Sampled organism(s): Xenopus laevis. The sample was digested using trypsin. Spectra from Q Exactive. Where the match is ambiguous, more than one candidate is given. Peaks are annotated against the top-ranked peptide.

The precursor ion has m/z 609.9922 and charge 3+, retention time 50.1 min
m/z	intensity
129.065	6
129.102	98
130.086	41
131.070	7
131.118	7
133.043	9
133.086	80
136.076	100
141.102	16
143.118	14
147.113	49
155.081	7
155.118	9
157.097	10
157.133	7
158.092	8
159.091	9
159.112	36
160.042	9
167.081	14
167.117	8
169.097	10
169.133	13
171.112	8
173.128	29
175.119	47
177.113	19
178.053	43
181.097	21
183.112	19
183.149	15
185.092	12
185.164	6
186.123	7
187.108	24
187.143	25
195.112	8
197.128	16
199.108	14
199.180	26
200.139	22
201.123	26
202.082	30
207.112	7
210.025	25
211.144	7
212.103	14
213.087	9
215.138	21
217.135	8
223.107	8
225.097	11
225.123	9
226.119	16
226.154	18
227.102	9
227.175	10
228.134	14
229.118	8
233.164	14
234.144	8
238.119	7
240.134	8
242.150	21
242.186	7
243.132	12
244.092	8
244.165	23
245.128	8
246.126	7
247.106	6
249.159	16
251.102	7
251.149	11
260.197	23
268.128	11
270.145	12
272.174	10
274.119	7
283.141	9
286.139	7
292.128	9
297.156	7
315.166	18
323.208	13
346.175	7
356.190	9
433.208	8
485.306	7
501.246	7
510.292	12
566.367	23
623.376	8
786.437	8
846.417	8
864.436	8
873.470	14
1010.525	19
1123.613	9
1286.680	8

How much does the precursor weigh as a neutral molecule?
The expression (m/z − 1.00728) × 3 evaluates to 1826.955 Da.

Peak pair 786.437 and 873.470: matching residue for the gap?
Gap 87.033: serine (S), residue mass 87.032.

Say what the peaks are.
129.10 [y1-H2O]; 130.09 [y1-NH3]; 136.08 [Y immonium]; 147.11 [y1]; 159.11 [a2]; 169.10 [b2-H2O]; 187.11 [b2]; 242.19 [y2-H2O]; 260.20 [y2]; 283.14 [b3-H2O]; 297.16 [internal SNL-H2O]; 315.17 [internal SNL]; 356.19 [internal NLQ]; 501.25 [internal YLHS]; 510.29 [y4]; 623.38 [y5]; 786.44 [y6]; 873.47 [y7]; 1010.53 [y8]; 1123.61 [y9]; 1286.68 [y10]

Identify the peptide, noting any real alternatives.
VSNLQYLHSYLSYIK [99%]

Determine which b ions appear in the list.
b2.

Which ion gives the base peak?
That's Y immonium at m/z 136.076, in other words the immonium ion of tyrosine.

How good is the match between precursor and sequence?
m/z (calc) = 609.9928; error = -1.0 ppm.

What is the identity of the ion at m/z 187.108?
The identity of the m/z 187.108 peak is b2: the first 2 residues (VS), charge 1+.